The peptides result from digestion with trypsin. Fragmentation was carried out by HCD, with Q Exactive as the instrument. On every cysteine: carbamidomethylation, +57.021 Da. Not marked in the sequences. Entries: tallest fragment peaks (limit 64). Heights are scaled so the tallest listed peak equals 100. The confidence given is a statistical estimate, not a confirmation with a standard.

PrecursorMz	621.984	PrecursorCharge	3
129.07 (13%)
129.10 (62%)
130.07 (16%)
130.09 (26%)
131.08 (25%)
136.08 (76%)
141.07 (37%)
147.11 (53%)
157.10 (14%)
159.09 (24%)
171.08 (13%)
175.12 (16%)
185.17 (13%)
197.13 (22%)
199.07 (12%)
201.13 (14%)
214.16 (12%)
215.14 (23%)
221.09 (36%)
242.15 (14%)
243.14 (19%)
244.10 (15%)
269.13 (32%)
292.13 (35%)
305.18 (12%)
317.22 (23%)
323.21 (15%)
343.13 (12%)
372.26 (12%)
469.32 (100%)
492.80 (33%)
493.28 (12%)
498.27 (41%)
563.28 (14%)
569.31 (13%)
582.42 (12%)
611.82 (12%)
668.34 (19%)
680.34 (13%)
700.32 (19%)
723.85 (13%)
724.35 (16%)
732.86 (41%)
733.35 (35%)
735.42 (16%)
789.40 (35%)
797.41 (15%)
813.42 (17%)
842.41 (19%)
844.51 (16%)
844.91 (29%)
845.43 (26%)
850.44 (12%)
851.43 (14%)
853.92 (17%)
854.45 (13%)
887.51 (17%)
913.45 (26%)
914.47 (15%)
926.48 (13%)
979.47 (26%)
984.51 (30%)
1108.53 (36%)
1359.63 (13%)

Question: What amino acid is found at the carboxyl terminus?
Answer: K, lysine.

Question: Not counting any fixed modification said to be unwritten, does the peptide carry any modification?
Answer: No, none.

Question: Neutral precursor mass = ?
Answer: The m/z less the proton mass (1.00728), all multiplied by 3, is 1862.930 Da.

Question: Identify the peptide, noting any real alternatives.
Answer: GTQIENIEEDFRDGLK
P(correct): 99%
Also possible: -

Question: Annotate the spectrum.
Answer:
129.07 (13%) n/a
129.10 (62%) y1-H2O
130.07 (16%) n/a
130.09 (26%) y1-NH3
131.08 (25%) a2
136.08 (76%) n/a
141.07 (37%) b2-H2O
147.11 (53%) y1
157.10 (14%) n/a
159.09 (24%) n/a
171.08 (13%) n/a
175.12 (16%) n/a
185.17 (13%) n/a
197.13 (22%) n/a
199.07 (12%) n/a
201.13 (14%) n/a
214.16 (12%) n/a
215.14 (23%) n/a
221.09 (36%) n/a
242.15 (14%) n/a
243.14 (19%) n/a
244.10 (15%) n/a
269.13 (32%) b3-H2O
292.13 (35%) n/a
305.18 (12%) n/a
317.22 (23%) y3
323.21 (15%) n/a
343.13 (12%) n/a
372.26 (12%) n/a
469.32 (100%) n/a
492.80 (33%) n/a
493.28 (12%) n/a
498.27 (41%) n/a
563.28 (14%) n/a
569.31 (13%) n/a
582.42 (12%) n/a
611.82 (12%) n/a
668.34 (19%) y11++
680.34 (13%) n/a
700.32 (19%) n/a
723.85 (13%) y12-H2O++
724.35 (16%) y12-NH3++
732.86 (41%) y12++
733.35 (35%) n/a
735.42 (16%) y6
789.40 (35%) y13++
797.41 (15%) n/a
813.42 (17%) n/a
842.41 (19%) n/a
844.51 (16%) n/a
844.91 (29%) y14-NH3++
845.43 (26%) n/a
850.44 (12%) y7
851.43 (14%) n/a
853.92 (17%) n/a
854.45 (13%) n/a
887.51 (17%) n/a
913.45 (26%) n/a
914.47 (15%) n/a
926.48 (13%) n/a
979.47 (26%) y8
984.51 (30%) n/a
1108.53 (36%) y9
1359.63 (13%) n/a

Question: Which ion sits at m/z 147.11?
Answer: m/z 147.11: y1, the last residue (K), charge 1+.

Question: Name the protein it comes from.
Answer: Alpha-actinin-1 (ACTN1, P12814), residues 49 to 64.